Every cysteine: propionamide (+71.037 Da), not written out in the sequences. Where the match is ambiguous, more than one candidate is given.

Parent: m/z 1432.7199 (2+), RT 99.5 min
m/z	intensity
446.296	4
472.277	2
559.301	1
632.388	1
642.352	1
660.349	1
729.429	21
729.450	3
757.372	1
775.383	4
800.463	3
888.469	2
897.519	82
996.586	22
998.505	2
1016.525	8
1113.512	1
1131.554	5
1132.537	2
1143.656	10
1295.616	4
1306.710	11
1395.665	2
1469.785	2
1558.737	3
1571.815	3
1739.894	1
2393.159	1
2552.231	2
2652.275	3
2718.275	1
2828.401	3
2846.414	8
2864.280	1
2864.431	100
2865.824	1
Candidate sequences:
  IVTSASTDLQDYTYYFVPAPWLSVK	firm, 99%
Elemental formula: C136H198N28O40
Explained intensity: 90%
Backbone bonds with an ion: 16 of 24
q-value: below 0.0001
Residues the ladder does not order: I1-V2, T3-A5, Y12-T13, P20-W21, L22-K25
Identified fragments:
* 446.30 = y4
* 472.28 = b5
* 559.30 = b6
* 642.35 = b7-H2O
* 660.35 = b7
* 729.43 = y6
* 757.37 = b8-H2O
* 775.38 = b8
* 800.46 = y7
* 888.47 = b9
* 897.52 = y8
* 996.59 = y9
* 998.51 = b10-H2O
* 1016.53 = b10
* 1131.55 = b11
* 1143.66 = y10
* 1306.71 = y11
* 1395.67 = b13
* 1469.79 = y12
* 1558.74 = b14
* 2393.16 = y20
* 2652.28 = y23
* 2864.43 = parent

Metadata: The sample under study is from Homo sapiens. Conditions of this sample: material: cerebral cortex; clinical group: chronic traumatic encephalopathy; extract: sarkosyl-insoluble fraction. Digestion: trypsin. Measurements were performed with timsTOF Pro as the instrument.